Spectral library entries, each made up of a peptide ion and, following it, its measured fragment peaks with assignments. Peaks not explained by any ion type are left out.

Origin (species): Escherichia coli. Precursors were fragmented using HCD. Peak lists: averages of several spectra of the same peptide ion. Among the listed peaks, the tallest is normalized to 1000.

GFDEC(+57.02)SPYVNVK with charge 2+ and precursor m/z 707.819
120.081[660] <immonium F>
129.102[128] <y1-H2O>
130.086[140] <y1-NH3>
133.043[210] <immonium C(cam)>
136.076[99] <immonium Y>
147.113[173] <y1>
177.102[1000] <a2>
205.097[415] <b2>
246.181[97] <y2>
320.124[387] <b3>
343.197[91] <y3-NH3>
360.224[354] <y3>
405.106[89] <internal-DEC(+57.02)>
447.225[35] <internal-SPYV>
459.291[219] <y4>
474.234[107] <internal-PYVN>
573.301[48] <internal-PYVNV>
719.407[510] <y6>
806.438[324] <y7>
966.470[240] <y8>
1095.505[52] <y9>
1210.541[115] <y10>
Estimated confidence: secure, 99%

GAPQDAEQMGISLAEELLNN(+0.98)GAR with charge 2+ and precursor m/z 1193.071
175.119[175] <y1>
198.124[39] <a3>
199.180[56] <internal-LL-CO>
226.118[424] <b3>
227.175[85] <internal-LL>
246.156[47] <y2>
258.108[25] <internal-EQ>
303.177[938] <y3>
315.129[27] <internal-QDA>
341.145[585] <internal-PQD>
354.177[40] <b4>
356.218[120] <internal-ELL>
400.193[49] <y4-H2O>
418.204[379] <y4>
451.193[55] <b5-H2O>
469.204[53] <b5>
512.245[46] <a6>
515.222[40] <y5-NH3>
522.230[48] <b6-H2O>
523.215[81] <b6-NH3>
532.247[342] <y5>
540.241[113] <b6>
541.226[330] <internal-PQDAE>
641.289[50] <a7>
645.332[258] <y6>
651.272[98] <b7-H2O>
652.263[65] <b7-NH3>
669.283[354] <b7>
758.416[217] <y7>
780.320[49] <b8-NH3>
797.340[102] <b8>
887.458[202] <y8>
910.374[48] <b9-H2O>
911.361[50] <b9-NH3>
928.379[142] <b9>
985.404[67] <b10>
1016.499[254] <y9>
1070.503[52] <y10-NH3>
1087.536[448] <y10>
1098.486[109] <b11>
1120.036[70] <y21-H2O²⁺>
1120.532[170] <y21-NH3²⁺>
1129.040[396] <y21²⁺>
1200.621[248] <y11>
1269.644[45] <y12-H2O>
1270.633[65] <y12-NH3>
1287.653[1000] <y12>
1400.737[190] <y13>
1439.741[43] <y14-H2O>
1440.739[63] <y14-NH3>
1457.759[915] <y14>
1588.800[486] <y15>
1698.848[42] <y16-H2O>
1699.836[149] <y16-NH3>
1716.859[272] <y16>
1828.888[47] <y17-NH3>
1845.901[216] <y17>
1916.946[144] <y18>
2031.977[138] <y19>
Estimated confidence: secure, 98%

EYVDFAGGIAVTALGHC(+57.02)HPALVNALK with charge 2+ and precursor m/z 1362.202
260.196[56] <y2>
265.118[184] <a2>
293.113[297] <b2>
331.234[82] <y3>
374.170[171] <b3-H2O>
378.166[56] <internal-YVD>
445.276[565] <y4>
489.198[333] <b4-H2O>
507.207[112] <b4>
544.344[251] <y5>
636.264[76] <b5-H2O>
654.275[87] <b5>
657.429[106] <y6>
725.312[170] <b6>
821.345[101] <b8-H2O>
825.518[1000] <y8>
839.356[275] <b8>
952.441[266] <b9>
962.578[221] <y9>
1023.477[224] <b10>
1122.600[192] <y10>
1259.662[223] <y11>
1316.689[571] <y12>
1353.697[370] <precursor-NH3²⁺>
1429.766[206] <y13>
1430.769[240] <y13 M+1>
1500.808[308] <y14>
1501.813[355] <y14 M+1>
1700.923[268] <y16>
1701.931[421] <y16 M+1>
1771.960[587] <y17>
1898.876[168] <b18>
1899.885[278] <b18 M+1>
1942.060[87] <y19>
1999.086[237] <y20>
2000.094[451] <y20 M+1>
Estimated confidence: secure, 99%

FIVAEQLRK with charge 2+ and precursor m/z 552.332
84.045[19] <immonium E-H2O>
84.081[64] <immonium K-NH3>
86.097[463] <immonium L/I>
101.072[22] <immonium Q>
102.056[14] <immonium E>
120.081[481] <immonium F>
129.103[108] <y1-H2O>
130.087[30] <y1-NH3>
143.118[58] <internal-VA-CO>
147.113[58] <y1>
171.113[59] <internal-VA>
185.165[50] <internal-IV-CO>
213.160[27] <internal-IV>
233.165[1000] <a2>
261.160[511] <b2>
300.156[12] <internal-VAE>
303.214[27] <y2>
328.199[15] <y5-H2O²⁺>
337.203[18] <y5²⁺>
360.229[64] <b3>
372.722[75] <y6²⁺>
422.257[220] <y7²⁺>
478.799[55] <y8²⁺>
544.358[92] <y4>
655.387[12] <y5-H2O>
656.376[14] <y5-NH3>
673.400[175] <y5>
727.414[24] <y6-NH3>
744.438[462] <y6>
825.498[13] <y7-H2O>
826.482[37] <y7-NH3>
843.506[714] <y7>
Estimated confidence: secure, 99%

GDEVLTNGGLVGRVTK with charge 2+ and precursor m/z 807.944
129.103[218] <y1-H2O>
130.087[95] <y1-NH3>
147.113[89] <y1>
173.056[237] <b2>
248.160[101] <y2>
302.099[757] <b3>
373.174[222] <a4>
401.168[367] <b4>
551.324[160] <y11²⁺>
560.356[283] <y5>
607.862[188] <y12²⁺>
615.310[122] <b6>
657.402[145] <y13²⁺>
721.923[134] <y14²⁺>
799.443[576] <precursor-NH3²⁺>
799.942[1000] <precursor-NH3²⁺ M+1>
829.531[100] <y8>
886.555[467] <y9>
1000.586[498] <y10>
1084.627[140] <y11-NH3>
1101.635[695] <y11>
1214.716[488] <y12>
Estimated confidence: secure, 99%